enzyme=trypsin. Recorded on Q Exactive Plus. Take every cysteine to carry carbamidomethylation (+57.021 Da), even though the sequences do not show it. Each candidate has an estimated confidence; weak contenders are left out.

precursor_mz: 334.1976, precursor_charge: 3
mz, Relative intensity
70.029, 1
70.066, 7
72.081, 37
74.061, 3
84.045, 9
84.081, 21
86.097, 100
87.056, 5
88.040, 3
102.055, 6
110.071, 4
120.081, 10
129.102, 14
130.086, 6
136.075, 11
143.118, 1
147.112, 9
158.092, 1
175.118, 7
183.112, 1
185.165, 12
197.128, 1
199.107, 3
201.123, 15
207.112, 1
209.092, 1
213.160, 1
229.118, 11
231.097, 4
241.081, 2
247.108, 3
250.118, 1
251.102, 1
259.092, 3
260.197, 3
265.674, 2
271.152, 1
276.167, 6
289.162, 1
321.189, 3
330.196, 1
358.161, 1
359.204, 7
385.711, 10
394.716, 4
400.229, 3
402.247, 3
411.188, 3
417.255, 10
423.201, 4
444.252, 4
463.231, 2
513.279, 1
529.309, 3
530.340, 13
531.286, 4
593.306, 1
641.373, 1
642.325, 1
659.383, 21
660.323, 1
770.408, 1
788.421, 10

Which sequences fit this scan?
IVEEINRK
Confidence: 0.99
Not ruled out: none close

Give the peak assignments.
immonium V = 72.081 | y1++ = 74.061 | immonium E-H2O = 84.045 | immonium K-NH3 = 84.081 | immonium L/I = 86.097 | immonium N = 87.056 | immonium E = 102.055 | y1-H2O+ = 129.102 | y1-NH3+ = 130.086 | y1+ = 147.112 | a2+ = 185.165 | int VE-CO = 201.123 | b2+ = 213.160 | int VE = 229.118 | int EE-CO = 231.097 | int EE-H2O = 241.081 | int EE = 259.092 | y4++ = 265.674 | int NR = 271.152 | y5-H2O++ = 321.189 | y5++ = 330.196 | int VEE = 358.161 | y6-H2O++ = 385.711 | y6++ = 394.716 | y3-NH3+ = 400.229 | y3+ = 417.255 | y7++ = 444.252 | int EINR = 513.279 | y4+ = 530.340 | y5-H2O+ = 641.373 | y5+ = 659.383 | y6-H2O+ = 770.408 | y6+ = 788.421